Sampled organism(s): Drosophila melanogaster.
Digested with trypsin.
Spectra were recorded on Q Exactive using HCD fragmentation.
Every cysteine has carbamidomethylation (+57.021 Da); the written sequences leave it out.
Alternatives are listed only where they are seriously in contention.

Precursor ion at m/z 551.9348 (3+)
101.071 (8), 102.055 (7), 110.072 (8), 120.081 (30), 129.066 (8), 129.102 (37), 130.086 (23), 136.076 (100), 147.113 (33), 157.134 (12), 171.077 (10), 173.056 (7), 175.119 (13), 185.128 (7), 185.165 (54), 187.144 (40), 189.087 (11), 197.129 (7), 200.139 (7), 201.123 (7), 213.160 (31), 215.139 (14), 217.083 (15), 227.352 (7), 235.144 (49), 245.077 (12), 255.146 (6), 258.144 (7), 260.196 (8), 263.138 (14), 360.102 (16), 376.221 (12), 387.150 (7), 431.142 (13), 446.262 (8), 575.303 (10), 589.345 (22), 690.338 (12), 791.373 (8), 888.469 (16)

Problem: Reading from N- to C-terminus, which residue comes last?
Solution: Lysine [K].

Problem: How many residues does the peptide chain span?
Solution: Number of residues: 15.

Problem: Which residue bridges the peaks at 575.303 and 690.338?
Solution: The gap is 115.035, which matches aspartate (D), residue mass 115.027.

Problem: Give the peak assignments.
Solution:
ion	m/z
y1 +K	147.113
y2 +I	260.196
y4 +DA	446.262
y5 +E	575.303
y6 +D	690.338
y7 +T	791.373
b2 +IV	213.160
b3 +Y	376.221
y1-H2O	129.102
y1-NH3	130.086
a2	185.165
int AI-CO	157.134
int GD	173.056
int AI	185.128
int DT-CO	189.087
int DT	217.083
int VY-CO	235.144
int DE	245.077
int VY	263.138
int DED	360.102
int VGDD	387.150
int DEDA	431.142
immonium E	102.055
immonium Y	136.076

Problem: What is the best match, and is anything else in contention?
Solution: IVYVGDDTTDEDAIK, secure, 99%

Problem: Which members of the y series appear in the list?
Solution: y1, y2, y4, y5, y6 and y7.

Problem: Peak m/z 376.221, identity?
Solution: Ion: b3. m/z: 376.221. Corresponds to the first 3 residues (IVY), charge 1+.